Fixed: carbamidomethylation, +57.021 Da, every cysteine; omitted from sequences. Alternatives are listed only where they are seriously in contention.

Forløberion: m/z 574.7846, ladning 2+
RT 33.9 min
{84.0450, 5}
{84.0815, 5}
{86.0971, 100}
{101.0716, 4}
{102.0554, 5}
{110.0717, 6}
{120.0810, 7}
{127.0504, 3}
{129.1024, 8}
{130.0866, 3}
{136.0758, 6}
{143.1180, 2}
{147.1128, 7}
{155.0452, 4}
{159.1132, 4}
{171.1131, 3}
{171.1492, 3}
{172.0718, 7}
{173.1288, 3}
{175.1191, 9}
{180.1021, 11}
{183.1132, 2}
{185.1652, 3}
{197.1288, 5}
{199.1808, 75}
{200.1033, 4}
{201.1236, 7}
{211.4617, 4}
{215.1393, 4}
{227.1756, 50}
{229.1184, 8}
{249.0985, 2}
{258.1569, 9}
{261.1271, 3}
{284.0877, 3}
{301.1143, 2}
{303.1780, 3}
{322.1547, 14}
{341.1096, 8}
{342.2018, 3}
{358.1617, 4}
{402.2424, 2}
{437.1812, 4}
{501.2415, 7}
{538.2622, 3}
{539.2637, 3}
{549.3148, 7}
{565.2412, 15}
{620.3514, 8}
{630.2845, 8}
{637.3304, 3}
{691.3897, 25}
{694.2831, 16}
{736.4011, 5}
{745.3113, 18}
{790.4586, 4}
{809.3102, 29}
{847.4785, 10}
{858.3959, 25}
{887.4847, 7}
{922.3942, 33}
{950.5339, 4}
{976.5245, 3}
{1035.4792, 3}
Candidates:
1. LLLDEGADM(ox)R, 0.99
Mods: oxidation on M9
Calculated monoisotopic mass: 1147.5543 Da
Error: +0.3 ppm
Explained intensity: 68%
Order taken from the database: G6-A7
Interpreted peaks:
{84.0450, 5} <immonium E-H2O>
{84.0815, 5} <n/a>
{86.0971, 100} <immonium L/I>
{101.0716, 4} <n/a>
{102.0554, 5} <immonium E>
{110.0717, 6} <n/a>
{120.0810, 7} <n/a>
{127.0504, 3} <n/a>
{129.1024, 8} <n/a>
{130.0866, 3} <n/a>
{136.0758, 6} <n/a>
{143.1180, 2} <n/a>
{147.1128, 7} <n/a>
{155.0452, 4} <n/a>
{159.1132, 4} <n/a>
{171.1131, 3} <n/a>
{171.1492, 3} <n/a>
{172.0718, 7} <n/a>
{173.1288, 3} <n/a>
{175.1191, 9} <y_1>
{180.1021, 11} <n/a>
{183.1132, 2} <n/a>
{185.1652, 3} <n/a>
{197.1288, 5} <n/a>
{199.1808, 75} <a_2>
{200.1033, 4} <n/a>
{201.1236, 7} <internal LD-CO>
{211.4617, 4} <n/a>
{215.1393, 4} <n/a>
{227.1756, 50} <b_2>
{229.1184, 8} <internal LD>
{249.0985, 2} <n/a>
{258.1569, 9} <y_2-CH4SO>
{261.1271, 3} <n/a>
{284.0877, 3} <n/a>
{301.1143, 2} <n/a>
{303.1780, 3} <n/a>
{322.1547, 14} <y_2>
{341.1096, 8} <n/a>
{342.2018, 3} <internal LLD>
{358.1617, 4} <internal LDE>
{402.2424, 2} <n/a>
{437.1812, 4} <y_3>
{501.2415, 7} <y_5-CH4SO>
{538.2622, 3} <n/a>
{539.2637, 3} <n/a>
{549.3148, 7} <n/a>
{565.2412, 15} <y_5>
{620.3514, 8} <n/a>
{630.2845, 8} <y_6-CH4SO>
{637.3304, 3} <n/a>
{691.3897, 25} <n/a>
{694.2831, 16} <y_6>
{736.4011, 5} <n/a>
{745.3113, 18} <y_7-CH4SO>
{790.4586, 4} <n/a>
{809.3102, 29} <y_7>
{847.4785, 10} <n/a>
{858.3959, 25} <y_8-CH4SO>
{887.4847, 7} <n/a>
{922.3942, 33} <y_8>
{950.5339, 4} <n/a>
{976.5245, 3} <n/a>
{1035.4792, 3} <y_9>
Further peaks fit a co-eluting peptide: GNEGVAAFVQR [z=2] - b_2 172.0718, b_3 301.1143, y_2 303.1780, y_4 549.3148, y_5 620.3514, y_6 691.3897, y_7 790.4586, y_8 847.4785, y_9 976.5245

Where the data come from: The sample is from Cupriavidus necator H16. Recorded for this sample: strain: H16 (DSM 428); genome: GCA_000009285.2; material: whole cells; setting: chemostat steady state; medium: minimal medium, ammonium limitation (fructose carbon source); dilution rate: 0.25 per hour. Proteolysis: trypsin. Instrument = Q Exactive HF; fragmentation = HCD.